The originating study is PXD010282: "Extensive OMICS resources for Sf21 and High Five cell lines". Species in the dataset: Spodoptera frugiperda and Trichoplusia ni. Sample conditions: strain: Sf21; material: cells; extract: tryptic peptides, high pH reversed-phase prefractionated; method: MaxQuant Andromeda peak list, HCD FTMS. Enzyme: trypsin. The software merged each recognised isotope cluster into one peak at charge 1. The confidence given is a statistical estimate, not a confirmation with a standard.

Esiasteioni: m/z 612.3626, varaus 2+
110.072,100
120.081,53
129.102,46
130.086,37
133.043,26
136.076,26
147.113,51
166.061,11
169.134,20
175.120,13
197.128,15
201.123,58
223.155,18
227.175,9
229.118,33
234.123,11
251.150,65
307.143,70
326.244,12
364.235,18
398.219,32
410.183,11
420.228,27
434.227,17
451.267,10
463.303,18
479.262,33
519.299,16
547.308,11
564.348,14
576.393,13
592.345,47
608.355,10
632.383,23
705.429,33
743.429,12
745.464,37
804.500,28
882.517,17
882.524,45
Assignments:
y(1)	147.113
y(2)	307.143
y(3)	420.228
y(4)	519.299
y(5)	632.383
y(6)	745.464
y(7)	882.524
b(2)	229.118
b(4)	479.262
b(5)	592.345
b(6)	705.429
b(7)	804.500
y(1)-H2O	129.102
y(1)-NH3	130.086
a(2)	201.123
a(4)	451.267
a(5)	564.348
int. LH-CO	223.155
int. LL	227.175
int. LH	251.150
int. LIV	326.244
int. LLH	364.235
int. HLIV	463.303
Imm-H	110.072
Imm-C(cam)	133.043
Proposed sequence: DLLHLIVLC[Carbamidomethyl]K (near certain, 99%)
Explained intensity: 76%
Bonds covered: 8 of 9
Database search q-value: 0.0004
Residues the ladder does not order: D1-L2